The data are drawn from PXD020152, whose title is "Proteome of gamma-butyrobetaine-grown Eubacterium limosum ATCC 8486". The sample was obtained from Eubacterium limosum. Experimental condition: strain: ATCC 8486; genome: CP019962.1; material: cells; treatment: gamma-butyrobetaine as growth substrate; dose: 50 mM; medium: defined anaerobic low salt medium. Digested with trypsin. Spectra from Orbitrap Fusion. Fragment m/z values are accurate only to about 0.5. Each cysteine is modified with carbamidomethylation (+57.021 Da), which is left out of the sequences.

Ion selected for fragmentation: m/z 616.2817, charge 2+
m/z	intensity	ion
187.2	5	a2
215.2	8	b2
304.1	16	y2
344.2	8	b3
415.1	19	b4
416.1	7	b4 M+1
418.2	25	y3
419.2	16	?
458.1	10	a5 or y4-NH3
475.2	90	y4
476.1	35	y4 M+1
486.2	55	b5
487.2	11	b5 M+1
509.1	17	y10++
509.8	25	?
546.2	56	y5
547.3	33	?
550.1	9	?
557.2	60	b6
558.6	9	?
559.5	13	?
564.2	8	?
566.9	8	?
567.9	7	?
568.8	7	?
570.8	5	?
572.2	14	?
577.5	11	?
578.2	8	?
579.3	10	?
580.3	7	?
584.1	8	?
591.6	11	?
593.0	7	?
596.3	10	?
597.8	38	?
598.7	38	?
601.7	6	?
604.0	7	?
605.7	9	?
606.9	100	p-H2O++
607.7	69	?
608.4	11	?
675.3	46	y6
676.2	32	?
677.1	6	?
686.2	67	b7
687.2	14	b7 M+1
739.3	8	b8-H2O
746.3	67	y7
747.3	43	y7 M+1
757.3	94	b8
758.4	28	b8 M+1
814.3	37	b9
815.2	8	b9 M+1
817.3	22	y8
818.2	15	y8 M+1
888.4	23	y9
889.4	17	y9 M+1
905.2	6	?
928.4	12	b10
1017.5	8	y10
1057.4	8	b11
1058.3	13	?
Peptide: DVEAAAEAGNER
Confidence in the match: 99%
PTMs: none
Formula: C48H78N16O22
Calculated monoisotopic mass: 1230.5477 Da
Precursor mass error: +1.0 ppm
Explained intensity: 69%
Bond coverage: 10 of 11
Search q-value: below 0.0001
Species: Eubacterium limosum
Order not fixed by the main ion series: D1-V2